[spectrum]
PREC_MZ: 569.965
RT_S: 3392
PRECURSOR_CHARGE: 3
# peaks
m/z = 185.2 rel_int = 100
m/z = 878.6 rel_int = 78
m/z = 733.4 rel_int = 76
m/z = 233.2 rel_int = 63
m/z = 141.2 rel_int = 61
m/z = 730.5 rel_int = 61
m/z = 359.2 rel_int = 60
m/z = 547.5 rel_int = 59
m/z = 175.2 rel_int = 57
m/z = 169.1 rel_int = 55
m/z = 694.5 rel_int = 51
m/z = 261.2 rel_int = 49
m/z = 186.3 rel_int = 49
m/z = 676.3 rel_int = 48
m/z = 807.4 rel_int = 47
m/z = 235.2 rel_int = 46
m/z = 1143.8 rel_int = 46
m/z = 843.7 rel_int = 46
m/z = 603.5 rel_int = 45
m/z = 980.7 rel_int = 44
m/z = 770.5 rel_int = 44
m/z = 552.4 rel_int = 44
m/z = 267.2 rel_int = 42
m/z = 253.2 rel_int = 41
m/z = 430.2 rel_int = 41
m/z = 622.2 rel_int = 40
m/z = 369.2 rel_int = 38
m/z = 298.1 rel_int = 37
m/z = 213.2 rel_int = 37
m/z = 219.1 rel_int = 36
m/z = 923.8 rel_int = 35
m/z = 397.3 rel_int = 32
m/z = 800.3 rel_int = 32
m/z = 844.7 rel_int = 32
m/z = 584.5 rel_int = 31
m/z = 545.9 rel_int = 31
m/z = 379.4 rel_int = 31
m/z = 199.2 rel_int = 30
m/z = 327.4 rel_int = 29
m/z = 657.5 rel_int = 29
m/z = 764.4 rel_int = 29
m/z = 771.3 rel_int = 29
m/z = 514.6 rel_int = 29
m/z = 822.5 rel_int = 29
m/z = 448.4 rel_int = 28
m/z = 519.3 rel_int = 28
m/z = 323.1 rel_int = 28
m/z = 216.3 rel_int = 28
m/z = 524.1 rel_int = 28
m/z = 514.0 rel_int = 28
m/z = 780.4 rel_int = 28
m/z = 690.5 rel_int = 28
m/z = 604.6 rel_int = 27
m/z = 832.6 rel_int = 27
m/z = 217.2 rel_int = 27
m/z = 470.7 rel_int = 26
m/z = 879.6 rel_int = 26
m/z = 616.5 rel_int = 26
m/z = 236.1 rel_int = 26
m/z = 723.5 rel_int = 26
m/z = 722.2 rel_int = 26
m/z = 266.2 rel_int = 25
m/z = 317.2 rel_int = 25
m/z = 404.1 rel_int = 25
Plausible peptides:
- PAPEAVYHLNGEAAIR, confident, 99%
Formula: C76H118N22O23
Calculated mass: 1706.8740 Da
Bonds covered: 12 of 15
Source protein: Transcription regulator TrmB N-terminal domain-containing protein (DR_0005, Q9RYE4)
Residues: 102-117
Termini: one end was not made by the enzyme
Order not fixed by the main ion series: P1-A2, G11-E12, A14-I15
Fragment ions: 175.2 (y1+), 359.2 (y3+), 430.2 (y4+), 616.5 (y6+), 730.5 (y7+), 843.7 (y8+), 980.7 (y9+), 1143.8 (y10+), 622.2 (y11++), 657.5 (y12++), 722.2 (y13++), 770.5 (y14++), 169.1 (b2+), 266.2 (b3+), 448.4 (b5-H2O+), 141.2 (a2+), 844.7 (y8+ isotope)

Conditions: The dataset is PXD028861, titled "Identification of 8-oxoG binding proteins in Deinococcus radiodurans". Material from Deinococcus radiodurans R1 = ATCC 13939 = DSM 20539 was analysed. The sample: strain: R1 (ATCC 13939); material: whole-cell lysate; genotype: wild type; treatment: 8-oxoG-modified RNA bait; medium: TGY; time: harvested at OD600 0.8; extract: RNA affinity pull-down eluate. Digest: trypsin. Fragmentation method: HCD. Fragments were measured at unit resolution, so match them within 0.5 m/z.